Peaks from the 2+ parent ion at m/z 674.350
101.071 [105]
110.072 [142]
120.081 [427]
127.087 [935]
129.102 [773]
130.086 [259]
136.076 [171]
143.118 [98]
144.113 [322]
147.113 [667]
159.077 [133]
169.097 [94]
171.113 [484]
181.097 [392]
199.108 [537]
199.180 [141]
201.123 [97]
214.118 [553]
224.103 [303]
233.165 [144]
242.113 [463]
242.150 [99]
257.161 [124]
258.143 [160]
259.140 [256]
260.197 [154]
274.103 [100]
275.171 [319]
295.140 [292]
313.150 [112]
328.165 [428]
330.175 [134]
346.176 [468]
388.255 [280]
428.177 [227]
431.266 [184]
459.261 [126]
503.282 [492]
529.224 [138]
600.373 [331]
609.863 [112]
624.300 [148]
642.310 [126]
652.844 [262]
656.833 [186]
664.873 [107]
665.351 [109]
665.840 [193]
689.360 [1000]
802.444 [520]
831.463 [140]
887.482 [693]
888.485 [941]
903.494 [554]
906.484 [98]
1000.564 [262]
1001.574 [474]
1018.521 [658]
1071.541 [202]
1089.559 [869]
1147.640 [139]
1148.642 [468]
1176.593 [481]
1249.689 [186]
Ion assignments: 101.071 = imm. Q, 129.102 = y1-H2O+, 130.086 = y1-NH3+, 144.113 = a1+, 147.113 = y1+, 159.077 = int. SA, 242.113 = b2-NH3+, 242.150 = int. IQ, 257.161 = y2-H2O+, 258.143 = y2-NH3+, 259.140 = b2+, 274.103 = int. SAD, 275.171 = y2+, 313.150 = b3-NH3+, 330.175 = b3+, 388.255 = y3+, 428.177 = b4-NH3+, 503.282 = y4+, 529.224 = b5-NH3+, 642.310 = b6-NH3+, 665.840 = p-NH3++, 689.360 = y5+, 802.444 = y6+, 903.494 = y7+, 1018.521 = y8+, 1071.541 = y9-H2O+, 1089.559 = y9+, 1176.593 = y10+
Match: [Carbamyl]-KSADTLWDIQK
Reliability: secure, 99%
Other contenders: none in contention
PTMs: carbamylation on the N-terminus
Theoretical neutral mass: 1346.6830 Da
Explained intensity: 47%
Cleavages seen: 10 of 10
Source protein: L-lactate dehydrogenase B chain (LDHB, P07195)
Protein positions: 319-329
Taxon: Homo sapiens
Order taken from the database: none
Probably mixed in: PTFIGTEPSLGVK/2 at m/z 673.37, with 199.108 = b2+, 346.176 = b3+, 459.261 = b4+, 600.373 = y6+, 887.482 = y9+, 1000.564 = y10+, 1147.640 = y11+

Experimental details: The sample was taken from Homo sapiens. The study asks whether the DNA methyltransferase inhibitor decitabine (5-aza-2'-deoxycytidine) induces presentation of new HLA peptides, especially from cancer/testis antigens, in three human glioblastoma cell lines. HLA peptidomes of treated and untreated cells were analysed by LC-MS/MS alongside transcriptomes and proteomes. The sample: material: glioblastoma cell line cells. Peptide fragmentation: HCD.